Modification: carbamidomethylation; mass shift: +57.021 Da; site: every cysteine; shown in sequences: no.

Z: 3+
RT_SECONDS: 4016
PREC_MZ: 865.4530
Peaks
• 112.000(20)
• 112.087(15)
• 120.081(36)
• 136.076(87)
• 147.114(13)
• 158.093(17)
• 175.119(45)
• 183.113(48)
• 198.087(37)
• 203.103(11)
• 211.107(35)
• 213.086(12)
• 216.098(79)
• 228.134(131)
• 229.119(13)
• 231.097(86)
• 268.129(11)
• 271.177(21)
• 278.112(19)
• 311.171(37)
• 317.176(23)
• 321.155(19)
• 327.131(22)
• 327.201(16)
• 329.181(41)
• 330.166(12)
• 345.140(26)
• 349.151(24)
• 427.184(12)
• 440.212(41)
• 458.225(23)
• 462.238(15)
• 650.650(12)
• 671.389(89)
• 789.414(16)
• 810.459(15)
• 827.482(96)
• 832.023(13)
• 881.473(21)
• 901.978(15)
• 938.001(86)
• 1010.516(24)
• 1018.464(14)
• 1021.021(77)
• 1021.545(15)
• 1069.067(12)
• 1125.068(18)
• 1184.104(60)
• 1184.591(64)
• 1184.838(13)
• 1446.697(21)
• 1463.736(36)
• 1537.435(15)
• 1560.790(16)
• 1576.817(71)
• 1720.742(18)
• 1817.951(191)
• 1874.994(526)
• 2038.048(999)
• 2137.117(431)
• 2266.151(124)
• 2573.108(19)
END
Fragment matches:
| m/z | ion |
|---|---|
| 175.119 | y1 |
| 671.389 | y7 |
| 827.482 | y8 |
| 1463.736 | y13 |
| 1576.817 | y14 |
| 1817.951 | y17 |
| 1874.994 | y18 |
| 938.001 | y18 2+ |
| 2038.048 | y19 |
| 2137.117 | y20 |
| 1069.067 | y20 2+ |
| 2266.151 | y21 |
| 1184.104 | y22 2+ |
| 228.134 | b2 |
| 329.181 | b3 |
| 458.225 | b4 |
| 158.093 | y1-NH3 |
| 810.459 | y8-NH3 |
| 1446.697 | y13-NH3 |
| 1010.516 | y19-H2O 2+ |
| 1125.068 | y21-NH3 2+ |
| 211.107 | b2-NH3 |
| 311.171 | b3-H2O |
| 440.212 | b4-H2O |
| 198.087 | NT-H2O internal |
| 203.103 | TE-CO internal |
| 213.086 | TE-H2O internal |
| 216.098 | NT internal |
| 229.119 | EV internal |
| 231.097 | TE internal |
| 278.112 | YGG internal |
| 327.131 | NTE-H2O internal |
| 330.166 | TEV internal |
| 345.140 | NTE internal |
| 349.151 | YGGA internal |
| 112.087 | Imm-R-NH3 |
| 120.081 | Imm-F |
| 136.076 | Imm-Y |
Top hit: LNTEVYGGAILSTWFDRPLSAAGR, probability 90%
PTMs: none | Precursor error: +3.2 ppm | Bonds covered: 11 of 23 | Observed mass: 2593.337 Da | Order not fixed by the main ion series: L1-N2, G8-I10, S12-D16, P18-G23

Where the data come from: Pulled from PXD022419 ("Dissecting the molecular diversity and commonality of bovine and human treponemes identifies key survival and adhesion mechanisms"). Conditions of this sample: organism: Treponema pedis; material: cell pellet. Proteolytic enzyme: trypsin. Instrument | Q Exactive.